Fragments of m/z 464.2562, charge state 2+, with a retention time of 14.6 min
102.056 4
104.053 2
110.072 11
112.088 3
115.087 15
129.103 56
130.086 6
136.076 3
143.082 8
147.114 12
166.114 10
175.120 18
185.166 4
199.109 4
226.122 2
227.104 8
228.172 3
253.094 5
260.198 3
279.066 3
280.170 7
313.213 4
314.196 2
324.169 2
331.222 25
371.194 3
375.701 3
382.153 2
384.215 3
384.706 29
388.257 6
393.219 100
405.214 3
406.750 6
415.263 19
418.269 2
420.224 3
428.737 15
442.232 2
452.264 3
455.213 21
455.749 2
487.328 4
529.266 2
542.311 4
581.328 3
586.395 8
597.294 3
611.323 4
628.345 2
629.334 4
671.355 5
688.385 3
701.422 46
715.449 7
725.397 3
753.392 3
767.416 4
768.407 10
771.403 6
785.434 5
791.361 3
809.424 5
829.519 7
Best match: AAPELDRR, probability 0.99
Chemical formula: C38H66N14O13
Calculated mass: 926.4934 Da
Matched intensity: 53%
Cleavages seen: 6 of 7
Protein: FMN-binding glutamate synthase family protein (C3Y92_08075, A0A4P6HPT4)
Position in protein: 169-176
Specificity: one end was not made by the enzyme
Stretches of unproven order: L5-D6
Peak labels: 393.219 (y6++), 384.706 (y6-NH3++), 331.222 (y2), 455.213 (PELD internal), 175.120 (y1), 115.087 (a2), 428.737 (y7++), 768.407 (y6-NH3), 143.082 (b2), 227.104 (PE internal), 280.170 (y4++), 785.434 (y6), 671.355 (y5-NH3), 767.416 (y6-H2O), 542.311 (y4-NH3), 313.213 (y2-H2O), 199.109 (PE-CO internal), 102.056 (immonium E), 597.294 (b6), 753.392 (b7), 112.088 (immonium R-NH3), 725.397 (a7), 688.385 (y5), 384.215 (y6-H2O++), 420.224 (y7-NH3++), 314.196 (y2-NH3)

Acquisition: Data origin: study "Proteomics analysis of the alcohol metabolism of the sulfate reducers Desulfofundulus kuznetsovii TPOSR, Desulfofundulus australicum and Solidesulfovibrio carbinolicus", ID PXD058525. Experimental condition: material: cells; genotype: wild type; treatment: electron donor: methanol; dose: 20 mM; medium: sulfate basal medium with cobalt and vitamin B12; time: mid-exponential phase. Digestion: trypsin. Instrument and fragmentation method: Orbitrap Exploris 480, HCD.